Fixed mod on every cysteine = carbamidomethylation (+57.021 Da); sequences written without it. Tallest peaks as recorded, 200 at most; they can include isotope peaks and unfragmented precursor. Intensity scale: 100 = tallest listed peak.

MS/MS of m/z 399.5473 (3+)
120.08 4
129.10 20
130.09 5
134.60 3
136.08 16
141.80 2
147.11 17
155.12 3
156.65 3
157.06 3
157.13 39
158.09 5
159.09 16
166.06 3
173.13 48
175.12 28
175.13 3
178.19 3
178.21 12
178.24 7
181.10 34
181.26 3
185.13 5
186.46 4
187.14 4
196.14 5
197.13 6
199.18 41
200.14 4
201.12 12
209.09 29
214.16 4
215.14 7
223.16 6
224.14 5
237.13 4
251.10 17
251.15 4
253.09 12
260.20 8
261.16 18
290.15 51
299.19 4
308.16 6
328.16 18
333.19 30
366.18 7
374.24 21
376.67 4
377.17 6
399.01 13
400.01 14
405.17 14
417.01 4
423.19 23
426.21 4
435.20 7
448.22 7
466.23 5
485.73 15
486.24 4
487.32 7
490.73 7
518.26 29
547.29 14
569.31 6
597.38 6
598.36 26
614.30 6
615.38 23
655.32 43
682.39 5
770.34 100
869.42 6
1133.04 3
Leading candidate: LLTVDHLDDR [very high, 99%]
Chemical formula: C51H85N15O18
Precursor mass error: +0.3 ppm
Cleavages seen: 8 of 9
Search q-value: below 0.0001
Protein: Uncharacterized protein LOC113503406 isoform X1 (LOC113503406, A0A7E5WK35)
Residues: 646-655
Species: Trichoplusia ni
Residues the ladder does not order: none
Fragment ions:
* 158.09 = y1-NH3
* 175.12 = y1
* 199.18 = a2
* 290.15 = y2
* 328.16 = y5 2+
* 366.18 = internal DHL
* 376.67 = y6-H2O 2+
* 377.17 = y6-NH3 2+
* 405.17 = y3
* 426.21 = y7-H2O 2+
* 485.73 = y8 2+
* 518.26 = y4
* 655.32 = y5
* 770.34 = y6
* 869.42 = y7

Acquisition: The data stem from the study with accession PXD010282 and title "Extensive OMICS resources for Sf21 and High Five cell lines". Organisms in this study: Spodoptera frugiperda and Trichoplusia ni. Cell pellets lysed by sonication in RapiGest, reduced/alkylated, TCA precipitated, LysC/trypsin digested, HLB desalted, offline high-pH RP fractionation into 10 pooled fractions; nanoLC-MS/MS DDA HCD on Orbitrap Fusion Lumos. Digested with trypsin. The peak lists were processed by MaxQuant, which moves fragments of known charge to their 1+ m/z.